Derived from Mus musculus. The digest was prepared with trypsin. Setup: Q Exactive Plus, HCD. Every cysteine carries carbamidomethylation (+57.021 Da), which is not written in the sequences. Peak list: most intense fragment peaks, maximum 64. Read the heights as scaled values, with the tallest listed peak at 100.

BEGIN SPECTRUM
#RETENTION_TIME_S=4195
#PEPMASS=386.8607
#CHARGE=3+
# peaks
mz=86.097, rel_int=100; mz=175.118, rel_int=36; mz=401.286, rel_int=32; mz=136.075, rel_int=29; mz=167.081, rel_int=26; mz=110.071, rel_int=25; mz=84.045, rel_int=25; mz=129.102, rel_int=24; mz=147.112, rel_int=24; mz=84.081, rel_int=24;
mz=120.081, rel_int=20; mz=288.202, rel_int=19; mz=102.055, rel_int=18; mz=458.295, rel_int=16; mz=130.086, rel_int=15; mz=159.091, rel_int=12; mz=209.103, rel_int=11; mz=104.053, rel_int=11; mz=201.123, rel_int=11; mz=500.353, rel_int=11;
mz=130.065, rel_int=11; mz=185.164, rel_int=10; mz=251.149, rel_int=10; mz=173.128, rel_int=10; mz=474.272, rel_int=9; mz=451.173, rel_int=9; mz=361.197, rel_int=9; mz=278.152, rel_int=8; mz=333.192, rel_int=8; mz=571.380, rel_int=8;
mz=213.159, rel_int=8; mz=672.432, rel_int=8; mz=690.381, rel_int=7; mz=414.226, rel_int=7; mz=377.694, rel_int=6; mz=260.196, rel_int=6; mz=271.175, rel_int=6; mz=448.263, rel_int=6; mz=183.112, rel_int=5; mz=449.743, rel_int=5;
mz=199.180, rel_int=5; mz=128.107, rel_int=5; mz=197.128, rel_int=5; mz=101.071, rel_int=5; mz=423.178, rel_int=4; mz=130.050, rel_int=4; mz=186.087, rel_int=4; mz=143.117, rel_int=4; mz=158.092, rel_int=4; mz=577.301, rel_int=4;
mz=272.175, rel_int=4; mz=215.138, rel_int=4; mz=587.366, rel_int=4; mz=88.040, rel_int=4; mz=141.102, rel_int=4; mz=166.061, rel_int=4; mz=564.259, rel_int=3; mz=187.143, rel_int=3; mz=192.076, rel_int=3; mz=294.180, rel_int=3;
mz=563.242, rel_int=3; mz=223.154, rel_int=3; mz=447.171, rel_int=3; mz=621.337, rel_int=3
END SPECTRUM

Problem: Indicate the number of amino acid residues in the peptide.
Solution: It contains 10 residues.

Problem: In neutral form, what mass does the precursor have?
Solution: The value is 1157.560 Da, the product of (m/z − 1.00728) and 3.

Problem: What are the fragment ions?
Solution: 84.045: immonium E-H2O; 84.081: immonium K-NH3; 86.097: immonium L/I; 102.055: a1; 104.053: immonium M; 110.071: immonium H; 129.102: y1-H2O; 130.086: y1-NH3; 147.112: y1; 278.152: y2; 414.226: y7 2+; 448.263: y4; 449.743: y8 2+; 451.173: b4-H2O; 564.259: b5-H2O; 577.301: y5; 690.381: y6

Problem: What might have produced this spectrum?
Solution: EMAHLEGLMK
Posterior probability: 0.99